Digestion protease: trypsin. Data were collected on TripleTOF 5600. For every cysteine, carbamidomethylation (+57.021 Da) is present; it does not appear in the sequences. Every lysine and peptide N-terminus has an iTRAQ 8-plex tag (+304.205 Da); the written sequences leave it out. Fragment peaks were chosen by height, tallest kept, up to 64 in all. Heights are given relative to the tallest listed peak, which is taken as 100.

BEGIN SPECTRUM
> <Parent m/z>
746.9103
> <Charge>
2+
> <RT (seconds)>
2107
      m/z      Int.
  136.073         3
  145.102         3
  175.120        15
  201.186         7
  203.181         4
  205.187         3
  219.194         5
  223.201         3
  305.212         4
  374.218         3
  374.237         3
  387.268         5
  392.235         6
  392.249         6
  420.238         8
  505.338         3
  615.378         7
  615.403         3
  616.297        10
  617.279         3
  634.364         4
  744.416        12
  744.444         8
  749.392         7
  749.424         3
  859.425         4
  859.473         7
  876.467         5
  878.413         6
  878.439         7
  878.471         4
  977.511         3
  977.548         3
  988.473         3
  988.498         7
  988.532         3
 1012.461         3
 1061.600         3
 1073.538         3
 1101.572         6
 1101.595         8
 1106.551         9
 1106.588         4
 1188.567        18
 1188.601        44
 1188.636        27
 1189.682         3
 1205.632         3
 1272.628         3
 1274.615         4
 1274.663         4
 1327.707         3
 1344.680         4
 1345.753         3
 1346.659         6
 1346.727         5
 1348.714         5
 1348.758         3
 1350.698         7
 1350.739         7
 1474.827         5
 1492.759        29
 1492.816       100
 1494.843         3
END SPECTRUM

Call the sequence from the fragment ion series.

In neutral form, the 2+ precursor at m/z 746.9103 has a mass of 1491.806 Da.

y fragments, read from the C-terminus, starting with one water and one proton (19.018):
y1 175.120: +156.102 = R
y3 387.268: +212.148 = possibly L/I + V (order not shown)
y5 615.378: +228.110 = possibly D + L/I, or E + V, or M + P (order not shown)
y6 744.416: +129.038 = E
y8 988.498: +244.082 = possibly D + E, or M(+15.99) + P (order not shown)
y9 1101.572: +113.074 = L/I
Intact peptide (MH+) less the final y ion: 391.24 = S with the terminal +304.21

The b series goes from the N-terminus, and its starting value is a proton (1.007):
b1 392.249: +391.242 = S with the terminal +304.21
b2 505.338: +113.089 = L/I
b3 634.364: +129.026 = E
b4 749.392: +115.028 = D
b5 878.439: +129.047 = E
b6 977.511: +99.072 = V
b7 1106.551: +129.040 = E
b8 1205.632: +99.081 = V
From the final b ion to the whole peptide (MH+ minus water): 269.17 = possibly L/I + R (order not shown)

Across the two ladders, b 1205.632 to the complement of y 175.120: 113.07 = L/I

Calculated mass 1491.809 Da; matched peptide SLEDEVEVLR. Note that the steps do not separate L from I.

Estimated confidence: firm, 99%
Ion assignments: 175.120 -> y1, 305.212 -> whole tag, 387.268 -> y3, 392.249 -> b1, 505.338 -> b2, 615.378 -> y5, 634.364 -> b3, 744.416 -> y6, 749.392 -> b4, 878.439 -> b5, 977.511 -> b6, 988.498 -> y8, 1101.572 -> y9, 1106.551 -> b7, 1205.632 -> b8, 1492.816 -> prec